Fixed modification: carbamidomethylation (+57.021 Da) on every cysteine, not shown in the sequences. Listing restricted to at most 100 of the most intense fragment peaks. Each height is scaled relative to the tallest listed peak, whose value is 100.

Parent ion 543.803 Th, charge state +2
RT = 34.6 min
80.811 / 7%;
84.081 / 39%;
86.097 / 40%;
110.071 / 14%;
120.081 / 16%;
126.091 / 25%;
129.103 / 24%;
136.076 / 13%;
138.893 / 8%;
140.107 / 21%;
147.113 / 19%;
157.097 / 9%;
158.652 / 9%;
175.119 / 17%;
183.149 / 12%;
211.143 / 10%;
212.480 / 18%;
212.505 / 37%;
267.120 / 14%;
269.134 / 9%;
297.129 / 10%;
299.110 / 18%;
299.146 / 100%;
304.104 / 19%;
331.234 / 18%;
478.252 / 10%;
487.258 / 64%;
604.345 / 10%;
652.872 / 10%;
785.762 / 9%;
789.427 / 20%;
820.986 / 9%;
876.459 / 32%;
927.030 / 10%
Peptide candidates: {"LPSGQCLK(prop)K": "90%"}
Modifications: propionylation on K8
Molecular formula: C47H83N13O14S
Bond coverage: 6 of 8
Protein: Probable leucine--tRNA ligase, mitochondrial (Lars2, Q8VDC0)
Residues: 605-613
Observed mass: 1085.591 Da
Order not shown by the fragments: G4-Q5, C6-L7
Ion assignments:
  147.113 y1
  331.234 y2
  604.345 y4
  789.427 y6
  876.459 y7
  487.258 y8(2+)
  211.143 b2
  129.103 y1-H2O
  478.252 y8-H2O(2+)
  183.149 a2
  84.081 K-NH3 immonium
  86.097 L/I immonium

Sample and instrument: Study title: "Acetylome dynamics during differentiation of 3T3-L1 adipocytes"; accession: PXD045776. The sample is from Mus musculus. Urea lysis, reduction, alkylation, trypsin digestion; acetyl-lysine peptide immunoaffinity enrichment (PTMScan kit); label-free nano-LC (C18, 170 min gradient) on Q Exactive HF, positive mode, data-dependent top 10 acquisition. Digestion was done with trypsin. Mass spectrometer: Q Exactive HF.